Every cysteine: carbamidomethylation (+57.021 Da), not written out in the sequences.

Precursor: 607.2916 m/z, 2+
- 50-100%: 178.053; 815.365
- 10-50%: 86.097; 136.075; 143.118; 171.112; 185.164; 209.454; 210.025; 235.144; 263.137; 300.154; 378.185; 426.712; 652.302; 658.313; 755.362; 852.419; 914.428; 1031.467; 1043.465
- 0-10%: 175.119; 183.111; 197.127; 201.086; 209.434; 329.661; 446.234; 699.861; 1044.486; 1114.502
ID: VAEVYGEYQR
Match confidence: 0.90
Modifications: none | Mass error: -7.3 ppm | Intensity explained: 42% | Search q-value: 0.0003 | Protein: ATP-dependent DNA helicase (RAM_04075, A0A9R0NRL6) | Protein positions: 189-198 | Protein's organism: Amycolatopsis mediterranei | Stretches of unproven order: G6-Q9
Fragment matches: y6+ (815.365), b2+ (171.112), b3+ (300.154), y5+ (652.302), a2+ (143.118), y7+ (914.428), imm(Y) (136.075), y8+ (1043.465), internal-AE (201.086), y1+ (175.119), y9+ (1114.502)
Apparently also in the isolation window: VYVPPPDAEAR (2+), giving b2+ (263.137), y4+ (446.234), y6+ (658.313), y7+ (755.362), y8+ (852.419)

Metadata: The sample was taken from Amycolatopsis mediterranei S699. Conditions of this sample: material: cells. Peptides were generated by digestion with trypsin. Acquisition instrument: Q Exactive.